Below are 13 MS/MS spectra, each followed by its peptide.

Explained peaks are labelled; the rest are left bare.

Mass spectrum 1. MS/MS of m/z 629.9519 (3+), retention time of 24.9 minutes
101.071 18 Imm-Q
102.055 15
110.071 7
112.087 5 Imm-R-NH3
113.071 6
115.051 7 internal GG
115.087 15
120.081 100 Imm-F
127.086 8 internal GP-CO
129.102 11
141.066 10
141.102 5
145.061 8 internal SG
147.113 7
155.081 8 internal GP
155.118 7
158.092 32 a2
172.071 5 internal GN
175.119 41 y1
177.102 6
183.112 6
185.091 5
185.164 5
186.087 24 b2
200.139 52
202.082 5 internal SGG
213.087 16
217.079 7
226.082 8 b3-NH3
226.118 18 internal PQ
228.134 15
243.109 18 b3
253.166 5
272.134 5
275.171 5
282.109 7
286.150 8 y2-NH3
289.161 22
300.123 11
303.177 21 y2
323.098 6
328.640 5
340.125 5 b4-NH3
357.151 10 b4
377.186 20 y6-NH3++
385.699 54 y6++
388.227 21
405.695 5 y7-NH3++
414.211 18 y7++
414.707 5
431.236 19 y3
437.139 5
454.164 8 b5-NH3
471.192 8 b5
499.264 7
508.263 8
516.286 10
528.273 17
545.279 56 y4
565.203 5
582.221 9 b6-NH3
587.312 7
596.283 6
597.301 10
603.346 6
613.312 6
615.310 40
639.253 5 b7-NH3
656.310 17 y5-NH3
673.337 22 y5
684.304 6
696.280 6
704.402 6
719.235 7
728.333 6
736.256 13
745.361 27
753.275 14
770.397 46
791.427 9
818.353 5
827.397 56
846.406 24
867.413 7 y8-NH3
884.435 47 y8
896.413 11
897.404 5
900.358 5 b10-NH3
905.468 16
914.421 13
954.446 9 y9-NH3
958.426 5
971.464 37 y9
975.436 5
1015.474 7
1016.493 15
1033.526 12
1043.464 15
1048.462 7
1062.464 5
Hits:
  NAGNNQGGGFSGGPQNQQR: very high, 99%
Modified residues: none; Theoretical neutral mass: 1886.8368 Da; Intensity explained: 48%; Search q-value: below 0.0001; Protein: Protein no-on-transient A (nonA, Q04047); Organism: Drosophila melanogaster

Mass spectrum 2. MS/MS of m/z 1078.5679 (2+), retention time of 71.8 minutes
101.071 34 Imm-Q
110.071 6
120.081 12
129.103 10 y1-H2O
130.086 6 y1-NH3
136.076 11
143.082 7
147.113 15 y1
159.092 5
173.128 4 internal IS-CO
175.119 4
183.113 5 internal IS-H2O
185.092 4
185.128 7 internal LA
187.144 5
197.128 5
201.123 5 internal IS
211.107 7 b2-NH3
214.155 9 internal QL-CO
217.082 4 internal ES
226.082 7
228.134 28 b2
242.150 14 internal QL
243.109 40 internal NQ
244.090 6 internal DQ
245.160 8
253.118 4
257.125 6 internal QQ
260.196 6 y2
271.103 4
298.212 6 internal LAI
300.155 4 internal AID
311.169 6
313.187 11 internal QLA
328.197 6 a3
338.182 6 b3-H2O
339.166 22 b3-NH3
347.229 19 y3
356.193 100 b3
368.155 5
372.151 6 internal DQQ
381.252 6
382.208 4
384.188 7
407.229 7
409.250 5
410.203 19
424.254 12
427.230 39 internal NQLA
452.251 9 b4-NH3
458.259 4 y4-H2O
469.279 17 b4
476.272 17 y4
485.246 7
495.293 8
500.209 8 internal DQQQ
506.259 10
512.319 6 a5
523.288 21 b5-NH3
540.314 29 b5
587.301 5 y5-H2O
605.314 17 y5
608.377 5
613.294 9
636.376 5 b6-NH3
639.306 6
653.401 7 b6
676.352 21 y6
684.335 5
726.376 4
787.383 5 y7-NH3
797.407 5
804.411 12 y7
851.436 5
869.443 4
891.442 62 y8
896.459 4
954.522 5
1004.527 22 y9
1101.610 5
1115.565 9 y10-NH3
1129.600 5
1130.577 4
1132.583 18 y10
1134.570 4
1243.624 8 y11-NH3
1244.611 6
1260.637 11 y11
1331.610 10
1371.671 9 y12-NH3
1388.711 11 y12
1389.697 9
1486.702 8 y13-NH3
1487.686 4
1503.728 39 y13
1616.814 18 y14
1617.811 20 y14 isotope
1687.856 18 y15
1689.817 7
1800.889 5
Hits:
  INQLAIDQQQISQAEESLK: very high, 99%
Modified residues: none; Theoretical neutral mass: 2155.1121 Da; Intensity explained: 75%; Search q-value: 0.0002

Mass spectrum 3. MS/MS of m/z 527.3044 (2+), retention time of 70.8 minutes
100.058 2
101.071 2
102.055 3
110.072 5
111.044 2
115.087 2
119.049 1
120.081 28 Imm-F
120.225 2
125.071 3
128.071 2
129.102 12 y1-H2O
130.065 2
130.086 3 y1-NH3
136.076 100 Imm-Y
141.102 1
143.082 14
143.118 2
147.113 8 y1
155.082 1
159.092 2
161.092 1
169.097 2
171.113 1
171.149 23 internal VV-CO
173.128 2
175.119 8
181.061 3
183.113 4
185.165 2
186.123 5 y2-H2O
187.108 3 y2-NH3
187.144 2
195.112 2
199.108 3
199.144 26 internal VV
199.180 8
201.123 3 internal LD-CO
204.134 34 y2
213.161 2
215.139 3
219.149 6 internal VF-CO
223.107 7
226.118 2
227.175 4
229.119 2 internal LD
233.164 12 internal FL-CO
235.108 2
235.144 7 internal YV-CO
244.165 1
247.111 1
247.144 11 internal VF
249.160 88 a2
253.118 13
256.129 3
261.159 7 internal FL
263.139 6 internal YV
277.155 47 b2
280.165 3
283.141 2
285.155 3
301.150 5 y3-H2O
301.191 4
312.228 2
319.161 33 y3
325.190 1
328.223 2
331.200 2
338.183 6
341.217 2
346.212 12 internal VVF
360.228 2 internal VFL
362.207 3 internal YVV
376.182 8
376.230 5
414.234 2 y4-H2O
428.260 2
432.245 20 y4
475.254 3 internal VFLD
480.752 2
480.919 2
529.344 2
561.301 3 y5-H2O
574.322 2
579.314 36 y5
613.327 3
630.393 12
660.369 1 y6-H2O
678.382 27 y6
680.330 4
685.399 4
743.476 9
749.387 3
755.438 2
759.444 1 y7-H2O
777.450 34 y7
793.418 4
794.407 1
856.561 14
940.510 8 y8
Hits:
  LYVVFLDGK: very high, 99%
Modified residues: none; Theoretical neutral mass: 1052.5906 Da; Intensity explained: 73%; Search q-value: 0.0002; Protein: DNA-directed RNA polymerase I subunit RPA2 (Polr1B, P20028); Organism: Drosophila melanogaster

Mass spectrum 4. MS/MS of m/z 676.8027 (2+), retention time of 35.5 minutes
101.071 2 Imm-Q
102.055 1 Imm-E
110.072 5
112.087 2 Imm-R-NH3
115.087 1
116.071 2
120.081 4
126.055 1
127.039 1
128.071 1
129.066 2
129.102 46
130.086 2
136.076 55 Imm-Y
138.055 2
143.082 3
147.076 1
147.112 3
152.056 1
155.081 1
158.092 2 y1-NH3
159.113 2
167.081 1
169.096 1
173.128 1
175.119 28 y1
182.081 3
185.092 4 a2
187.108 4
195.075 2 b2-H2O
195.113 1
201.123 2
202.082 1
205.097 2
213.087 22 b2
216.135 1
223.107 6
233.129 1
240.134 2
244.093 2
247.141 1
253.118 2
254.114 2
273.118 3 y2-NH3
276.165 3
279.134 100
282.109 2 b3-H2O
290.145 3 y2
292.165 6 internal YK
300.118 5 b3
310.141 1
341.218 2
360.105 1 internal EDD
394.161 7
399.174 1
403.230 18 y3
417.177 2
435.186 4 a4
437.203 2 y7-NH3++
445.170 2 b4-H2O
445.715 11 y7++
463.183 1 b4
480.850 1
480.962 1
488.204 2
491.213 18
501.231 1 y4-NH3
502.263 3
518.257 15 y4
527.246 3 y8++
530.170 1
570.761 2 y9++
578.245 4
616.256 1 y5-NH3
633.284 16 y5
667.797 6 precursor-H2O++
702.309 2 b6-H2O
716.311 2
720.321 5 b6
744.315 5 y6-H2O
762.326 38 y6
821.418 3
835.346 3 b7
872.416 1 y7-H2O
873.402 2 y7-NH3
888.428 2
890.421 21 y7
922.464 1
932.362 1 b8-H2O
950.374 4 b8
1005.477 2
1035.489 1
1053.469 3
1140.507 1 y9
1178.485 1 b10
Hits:
  (-17.03)-QTSYKEDDLDR: very high, 99%
Modified residues: cyclisation to pyroglutamate on the N-terminus; Theoretical neutral mass: 1351.5892 Da; Intensity explained: 53%; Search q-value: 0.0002; Protein: Zinc finger protein ZIPIC (ZIPIC, Q9VAB8); Organism: Drosophila melanogaster

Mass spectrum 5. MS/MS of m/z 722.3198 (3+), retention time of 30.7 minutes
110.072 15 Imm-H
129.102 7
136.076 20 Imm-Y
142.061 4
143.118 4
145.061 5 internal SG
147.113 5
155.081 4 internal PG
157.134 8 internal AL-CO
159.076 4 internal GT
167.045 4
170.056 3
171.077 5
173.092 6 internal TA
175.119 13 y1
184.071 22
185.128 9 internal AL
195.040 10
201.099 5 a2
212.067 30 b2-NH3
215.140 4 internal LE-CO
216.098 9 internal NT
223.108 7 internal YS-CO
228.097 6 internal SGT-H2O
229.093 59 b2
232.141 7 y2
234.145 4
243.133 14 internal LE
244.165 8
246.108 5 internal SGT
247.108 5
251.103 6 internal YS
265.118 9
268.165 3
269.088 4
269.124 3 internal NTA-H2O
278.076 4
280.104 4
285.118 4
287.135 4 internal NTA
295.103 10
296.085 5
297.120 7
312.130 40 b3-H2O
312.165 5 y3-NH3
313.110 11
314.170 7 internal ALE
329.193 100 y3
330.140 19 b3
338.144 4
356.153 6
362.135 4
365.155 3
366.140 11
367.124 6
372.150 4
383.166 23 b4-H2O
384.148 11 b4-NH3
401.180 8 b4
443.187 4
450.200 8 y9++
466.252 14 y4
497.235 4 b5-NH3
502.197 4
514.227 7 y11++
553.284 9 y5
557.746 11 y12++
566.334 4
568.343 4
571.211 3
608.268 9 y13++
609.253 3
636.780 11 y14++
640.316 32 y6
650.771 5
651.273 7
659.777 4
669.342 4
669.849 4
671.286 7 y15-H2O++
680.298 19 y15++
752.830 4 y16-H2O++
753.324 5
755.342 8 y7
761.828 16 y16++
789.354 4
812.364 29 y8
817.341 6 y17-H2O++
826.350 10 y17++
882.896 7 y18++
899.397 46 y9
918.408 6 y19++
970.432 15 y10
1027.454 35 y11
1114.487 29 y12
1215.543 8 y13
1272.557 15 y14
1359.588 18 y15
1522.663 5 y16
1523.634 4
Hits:
  NNTALEYSGTSGASGDSSHPGR: very high, 99%
Modified residues: none; Theoretical neutral mass: 2163.9417 Da; Intensity explained: 78%; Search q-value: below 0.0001; Protein: MAP/microtubule affinity-regulating kinase 3 (par-1, A1ZBL9); Organism: Drosophila melanogaster

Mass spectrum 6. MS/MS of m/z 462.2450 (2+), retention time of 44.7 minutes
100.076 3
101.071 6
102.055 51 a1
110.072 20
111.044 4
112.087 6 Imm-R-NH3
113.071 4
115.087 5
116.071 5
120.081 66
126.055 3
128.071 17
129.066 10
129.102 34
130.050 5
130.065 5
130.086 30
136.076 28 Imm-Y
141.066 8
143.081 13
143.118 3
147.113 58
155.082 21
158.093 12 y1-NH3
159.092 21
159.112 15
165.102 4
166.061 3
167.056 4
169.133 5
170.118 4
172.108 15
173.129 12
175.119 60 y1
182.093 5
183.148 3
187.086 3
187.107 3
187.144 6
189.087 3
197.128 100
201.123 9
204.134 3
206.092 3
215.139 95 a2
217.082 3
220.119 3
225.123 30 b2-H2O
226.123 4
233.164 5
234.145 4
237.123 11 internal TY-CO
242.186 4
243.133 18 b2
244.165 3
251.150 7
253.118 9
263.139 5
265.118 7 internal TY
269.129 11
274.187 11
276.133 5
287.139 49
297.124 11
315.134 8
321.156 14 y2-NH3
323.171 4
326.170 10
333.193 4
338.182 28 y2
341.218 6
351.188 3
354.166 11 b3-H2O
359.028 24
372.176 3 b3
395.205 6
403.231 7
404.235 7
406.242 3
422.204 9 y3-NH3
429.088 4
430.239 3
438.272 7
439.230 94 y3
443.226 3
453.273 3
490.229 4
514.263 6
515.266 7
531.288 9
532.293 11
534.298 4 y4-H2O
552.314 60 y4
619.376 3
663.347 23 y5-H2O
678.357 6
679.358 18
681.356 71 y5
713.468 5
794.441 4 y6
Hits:
  ELEITYR: very high, 99%
Modified residues: none; Theoretical neutral mass: 922.4760 Da; Intensity explained: 43%; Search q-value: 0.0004

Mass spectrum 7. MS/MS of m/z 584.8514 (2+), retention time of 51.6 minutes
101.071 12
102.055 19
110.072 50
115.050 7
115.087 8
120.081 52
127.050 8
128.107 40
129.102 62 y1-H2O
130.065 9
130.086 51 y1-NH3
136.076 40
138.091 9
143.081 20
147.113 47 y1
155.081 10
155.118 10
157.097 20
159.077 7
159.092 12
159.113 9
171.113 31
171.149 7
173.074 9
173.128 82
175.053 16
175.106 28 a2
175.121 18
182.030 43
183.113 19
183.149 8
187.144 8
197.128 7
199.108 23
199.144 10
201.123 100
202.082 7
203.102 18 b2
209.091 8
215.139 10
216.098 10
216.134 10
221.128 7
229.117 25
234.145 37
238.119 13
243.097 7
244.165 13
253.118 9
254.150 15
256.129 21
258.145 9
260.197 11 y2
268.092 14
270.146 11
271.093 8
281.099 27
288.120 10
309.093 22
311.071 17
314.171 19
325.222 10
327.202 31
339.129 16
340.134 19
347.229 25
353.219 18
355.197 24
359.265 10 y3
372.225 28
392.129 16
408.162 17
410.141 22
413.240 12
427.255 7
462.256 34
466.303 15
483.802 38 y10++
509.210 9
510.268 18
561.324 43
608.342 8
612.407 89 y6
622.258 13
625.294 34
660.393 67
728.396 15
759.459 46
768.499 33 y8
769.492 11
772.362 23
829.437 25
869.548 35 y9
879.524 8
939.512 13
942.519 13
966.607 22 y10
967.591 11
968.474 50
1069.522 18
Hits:
  TTPTGVPGVVLK: very high, 99%
Modified residues: none; Theoretical neutral mass: 1167.6863 Da; Intensity explained: 20%; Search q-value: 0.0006; Protein: Tyrosine-protein kinase Src64B (Src64B, P00528); Organism: Drosophila melanogaster

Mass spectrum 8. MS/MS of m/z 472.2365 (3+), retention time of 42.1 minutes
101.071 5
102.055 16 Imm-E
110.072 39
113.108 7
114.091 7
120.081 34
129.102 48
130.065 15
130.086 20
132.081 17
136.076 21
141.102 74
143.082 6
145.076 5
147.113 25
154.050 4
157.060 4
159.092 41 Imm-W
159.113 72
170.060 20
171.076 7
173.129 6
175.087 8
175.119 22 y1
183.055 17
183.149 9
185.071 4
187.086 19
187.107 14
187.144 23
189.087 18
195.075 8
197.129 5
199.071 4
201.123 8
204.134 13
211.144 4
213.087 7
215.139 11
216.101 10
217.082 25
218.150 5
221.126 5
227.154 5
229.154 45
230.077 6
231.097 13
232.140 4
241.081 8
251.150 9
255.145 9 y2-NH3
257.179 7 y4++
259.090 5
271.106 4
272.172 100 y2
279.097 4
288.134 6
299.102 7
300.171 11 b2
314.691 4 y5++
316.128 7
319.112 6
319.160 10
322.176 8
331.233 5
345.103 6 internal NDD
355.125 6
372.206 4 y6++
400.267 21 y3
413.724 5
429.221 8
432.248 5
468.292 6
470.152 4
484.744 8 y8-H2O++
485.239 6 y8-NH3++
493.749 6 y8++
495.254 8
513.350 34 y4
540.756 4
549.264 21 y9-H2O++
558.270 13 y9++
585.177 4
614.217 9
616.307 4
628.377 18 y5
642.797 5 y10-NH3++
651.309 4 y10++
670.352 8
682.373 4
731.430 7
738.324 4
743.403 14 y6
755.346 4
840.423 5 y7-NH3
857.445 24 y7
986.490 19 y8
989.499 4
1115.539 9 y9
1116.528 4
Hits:
  LWEENDDLKPR: very high, 99%
Modified residues: none; Theoretical neutral mass: 1413.6888 Da; Intensity explained: 32%; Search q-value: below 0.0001; Protein: Lamin-C (LamC, Q03427); Organism: Drosophila melanogaster

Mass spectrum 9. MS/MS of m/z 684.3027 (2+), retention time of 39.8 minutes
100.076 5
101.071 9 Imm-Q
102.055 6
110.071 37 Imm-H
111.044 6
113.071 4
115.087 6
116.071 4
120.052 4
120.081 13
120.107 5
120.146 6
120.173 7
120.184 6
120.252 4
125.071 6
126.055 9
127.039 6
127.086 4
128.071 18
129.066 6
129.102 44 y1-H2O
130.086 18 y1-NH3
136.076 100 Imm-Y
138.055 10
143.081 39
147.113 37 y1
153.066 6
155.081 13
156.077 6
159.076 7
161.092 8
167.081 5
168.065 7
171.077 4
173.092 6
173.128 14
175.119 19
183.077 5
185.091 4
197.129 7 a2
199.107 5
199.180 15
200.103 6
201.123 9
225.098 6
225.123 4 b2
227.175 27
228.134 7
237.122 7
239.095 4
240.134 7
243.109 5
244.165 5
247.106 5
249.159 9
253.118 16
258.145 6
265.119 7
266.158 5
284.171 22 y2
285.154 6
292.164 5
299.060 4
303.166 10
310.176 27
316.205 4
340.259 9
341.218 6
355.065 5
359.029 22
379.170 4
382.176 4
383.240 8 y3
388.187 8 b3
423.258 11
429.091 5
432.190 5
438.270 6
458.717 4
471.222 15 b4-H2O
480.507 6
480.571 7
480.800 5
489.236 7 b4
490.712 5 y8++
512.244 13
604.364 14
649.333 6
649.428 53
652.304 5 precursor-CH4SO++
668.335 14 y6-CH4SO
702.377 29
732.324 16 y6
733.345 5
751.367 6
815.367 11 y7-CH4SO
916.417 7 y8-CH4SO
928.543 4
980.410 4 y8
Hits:
  (-17.03)-QLYTM(+15.99)SM(+15.99)DVHK: very high, 99%
Modified residues: cyclisation to pyroglutamate on the N-terminus, oxidation on M5 and oxidation on M7; Theoretical neutral mass: 1366.5897 Da; Intensity explained: 35%; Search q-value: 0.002; Protein: RNA cytidine acetyltransferase (l(1)G0020, Q9W3C1); Organism: Drosophila melanogaster

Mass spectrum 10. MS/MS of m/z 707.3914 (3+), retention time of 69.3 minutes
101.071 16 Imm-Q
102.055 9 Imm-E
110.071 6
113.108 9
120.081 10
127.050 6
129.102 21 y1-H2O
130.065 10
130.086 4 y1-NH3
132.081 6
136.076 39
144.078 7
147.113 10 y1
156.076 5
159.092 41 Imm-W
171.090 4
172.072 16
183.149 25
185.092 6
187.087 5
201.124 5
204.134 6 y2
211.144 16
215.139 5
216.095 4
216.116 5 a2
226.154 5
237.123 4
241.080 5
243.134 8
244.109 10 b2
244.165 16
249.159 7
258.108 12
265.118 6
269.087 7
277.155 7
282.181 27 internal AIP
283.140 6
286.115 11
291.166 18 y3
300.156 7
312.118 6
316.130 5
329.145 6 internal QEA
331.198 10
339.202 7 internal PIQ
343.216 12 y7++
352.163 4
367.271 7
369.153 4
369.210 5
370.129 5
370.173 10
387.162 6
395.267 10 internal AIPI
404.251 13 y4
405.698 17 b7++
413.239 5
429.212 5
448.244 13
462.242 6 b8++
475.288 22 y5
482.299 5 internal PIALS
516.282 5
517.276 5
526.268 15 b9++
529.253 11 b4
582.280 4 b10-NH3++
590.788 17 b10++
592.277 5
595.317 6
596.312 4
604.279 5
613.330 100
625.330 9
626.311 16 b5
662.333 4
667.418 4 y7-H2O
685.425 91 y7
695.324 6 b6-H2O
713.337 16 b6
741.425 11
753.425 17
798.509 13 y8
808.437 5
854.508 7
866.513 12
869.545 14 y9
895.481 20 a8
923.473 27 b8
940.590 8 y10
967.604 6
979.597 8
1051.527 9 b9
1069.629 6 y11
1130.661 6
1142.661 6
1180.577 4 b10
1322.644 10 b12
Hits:
  GWERPSPIQEAAIPIALSGK: very high, 99%
Modified residues: none; Theoretical neutral mass: 2119.1426 Da; Intensity explained: 49%; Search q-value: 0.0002; Protein: ATP-dependent RNA helicase me31b (me31B, P23128); Organism: Drosophila melanogaster

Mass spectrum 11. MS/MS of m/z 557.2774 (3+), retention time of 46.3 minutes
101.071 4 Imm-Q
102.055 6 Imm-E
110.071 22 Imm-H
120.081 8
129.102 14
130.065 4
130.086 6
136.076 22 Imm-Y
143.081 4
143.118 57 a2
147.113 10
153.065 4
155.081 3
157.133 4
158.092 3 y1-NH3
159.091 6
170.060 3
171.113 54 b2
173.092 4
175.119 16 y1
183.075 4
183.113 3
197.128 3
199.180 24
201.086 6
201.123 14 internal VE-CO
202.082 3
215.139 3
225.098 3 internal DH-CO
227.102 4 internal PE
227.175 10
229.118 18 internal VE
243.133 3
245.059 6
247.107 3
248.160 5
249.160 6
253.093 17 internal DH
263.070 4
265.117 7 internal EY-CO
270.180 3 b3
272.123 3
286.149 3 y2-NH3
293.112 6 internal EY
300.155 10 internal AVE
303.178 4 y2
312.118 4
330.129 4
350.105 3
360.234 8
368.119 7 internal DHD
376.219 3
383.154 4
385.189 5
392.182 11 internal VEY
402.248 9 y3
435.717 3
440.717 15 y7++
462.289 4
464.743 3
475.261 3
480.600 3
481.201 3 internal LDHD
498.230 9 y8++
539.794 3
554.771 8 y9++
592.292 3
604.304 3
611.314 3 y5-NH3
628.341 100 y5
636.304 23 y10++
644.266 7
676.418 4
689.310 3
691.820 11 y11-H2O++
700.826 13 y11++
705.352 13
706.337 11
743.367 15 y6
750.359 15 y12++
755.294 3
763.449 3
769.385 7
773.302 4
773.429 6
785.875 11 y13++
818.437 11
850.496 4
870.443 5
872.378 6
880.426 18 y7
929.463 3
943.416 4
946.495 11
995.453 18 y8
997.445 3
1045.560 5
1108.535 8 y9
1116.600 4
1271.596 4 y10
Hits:
  VAVEYLDHDPEVQR: very high, 99%
Modified residues: none; Theoretical neutral mass: 1668.8107 Da; Intensity explained: 64%; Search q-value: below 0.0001; Protein: Mitotic checkpoint control protein (Bub3, O76523); Organism: Drosophila melanogaster

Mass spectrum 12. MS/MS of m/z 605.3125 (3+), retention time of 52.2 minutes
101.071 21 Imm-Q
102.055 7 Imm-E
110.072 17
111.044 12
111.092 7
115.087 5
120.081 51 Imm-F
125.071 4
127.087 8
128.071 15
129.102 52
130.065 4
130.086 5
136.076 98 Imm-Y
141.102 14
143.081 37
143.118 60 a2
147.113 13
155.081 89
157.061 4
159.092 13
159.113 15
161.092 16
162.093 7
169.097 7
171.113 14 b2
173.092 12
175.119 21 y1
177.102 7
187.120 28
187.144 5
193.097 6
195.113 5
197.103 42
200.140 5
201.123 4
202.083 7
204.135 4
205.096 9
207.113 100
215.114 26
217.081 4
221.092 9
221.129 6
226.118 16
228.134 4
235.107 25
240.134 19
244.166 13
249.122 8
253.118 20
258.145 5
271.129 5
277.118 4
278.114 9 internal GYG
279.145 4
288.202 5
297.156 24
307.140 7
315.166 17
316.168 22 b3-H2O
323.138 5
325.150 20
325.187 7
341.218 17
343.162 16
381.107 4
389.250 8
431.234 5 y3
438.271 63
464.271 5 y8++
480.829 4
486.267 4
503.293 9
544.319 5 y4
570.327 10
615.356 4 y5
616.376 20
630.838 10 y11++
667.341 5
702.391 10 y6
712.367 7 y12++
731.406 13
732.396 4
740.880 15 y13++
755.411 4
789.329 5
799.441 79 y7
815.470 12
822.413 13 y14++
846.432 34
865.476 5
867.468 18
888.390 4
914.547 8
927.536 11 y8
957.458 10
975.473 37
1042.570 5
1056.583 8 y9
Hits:
  GIYGYGFEKPSAIQQR: very high, 99%
Modified residues: none; Theoretical neutral mass: 1812.9159 Da; Intensity explained: 29%; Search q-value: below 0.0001

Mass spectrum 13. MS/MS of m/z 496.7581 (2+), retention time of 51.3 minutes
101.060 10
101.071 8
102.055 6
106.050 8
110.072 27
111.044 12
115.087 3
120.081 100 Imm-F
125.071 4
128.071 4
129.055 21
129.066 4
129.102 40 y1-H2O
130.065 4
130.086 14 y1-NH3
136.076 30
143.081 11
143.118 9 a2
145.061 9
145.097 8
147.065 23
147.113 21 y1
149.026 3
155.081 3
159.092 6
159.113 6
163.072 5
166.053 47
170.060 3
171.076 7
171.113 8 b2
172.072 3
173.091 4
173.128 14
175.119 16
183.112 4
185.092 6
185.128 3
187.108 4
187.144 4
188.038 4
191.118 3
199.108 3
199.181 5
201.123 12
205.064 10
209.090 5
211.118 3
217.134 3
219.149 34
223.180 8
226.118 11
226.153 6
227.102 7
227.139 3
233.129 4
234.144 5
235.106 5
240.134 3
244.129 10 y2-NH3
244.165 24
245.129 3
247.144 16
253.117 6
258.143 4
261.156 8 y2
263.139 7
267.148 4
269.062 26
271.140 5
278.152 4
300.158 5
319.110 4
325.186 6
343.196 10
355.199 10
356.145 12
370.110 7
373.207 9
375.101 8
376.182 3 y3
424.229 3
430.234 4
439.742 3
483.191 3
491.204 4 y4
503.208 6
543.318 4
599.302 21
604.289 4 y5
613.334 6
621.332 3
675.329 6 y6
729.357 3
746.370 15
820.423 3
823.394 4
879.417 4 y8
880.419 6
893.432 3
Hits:
  LGFALDDNK: very high, 99%
Modified residues: none; Theoretical neutral mass: 991.4975 Da; Intensity explained: 24%; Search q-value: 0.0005; Protein: Cap-specific mRNA (nucleoside-2'-O-)-methyltransferase 1 (Cmtr1, Q9W4N2); Organism: Drosophila melanogaster

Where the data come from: The sample was obtained from Drosophila melanogaster. Peptides were generated by digestion with trypsin. MS2 spectra: HCD, acquired on Q Exactive.